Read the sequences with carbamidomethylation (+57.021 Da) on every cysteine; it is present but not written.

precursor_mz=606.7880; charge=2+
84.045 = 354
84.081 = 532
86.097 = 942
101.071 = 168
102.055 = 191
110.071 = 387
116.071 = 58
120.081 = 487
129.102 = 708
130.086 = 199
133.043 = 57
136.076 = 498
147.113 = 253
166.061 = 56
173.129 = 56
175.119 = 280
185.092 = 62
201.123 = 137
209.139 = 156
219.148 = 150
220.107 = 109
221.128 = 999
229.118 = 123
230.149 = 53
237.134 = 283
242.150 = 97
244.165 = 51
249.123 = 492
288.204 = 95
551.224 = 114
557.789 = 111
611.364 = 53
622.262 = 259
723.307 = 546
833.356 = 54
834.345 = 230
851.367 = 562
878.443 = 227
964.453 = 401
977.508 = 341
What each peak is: a2 221.128, imm. L/I 86.097, y7 851.367, y6 723.307, b2 249.123, imm. F 120.081, y8 964.453, imm. E-H2O 84.045, y1 175.119, y5 622.262, y7-NH3 834.345, imm. E 102.055, imm. Q 101.071, y4 551.224, internal IQ 242.150, imm. C(cam) 133.043, y7-H2O 833.356
ID: TFIQTAECSR - 99%
Modified residues: only the fixed ones | Elemental formula: C50H81N15O18S | Monoisotopic mass: 1211.5605 Da | Bonds covered: 6 of 9 | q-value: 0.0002

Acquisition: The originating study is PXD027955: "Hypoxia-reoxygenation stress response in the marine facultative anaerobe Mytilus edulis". Biological source: Mytilus edulis. The digesting enzyme was trypsin. The data come from Q Exactive.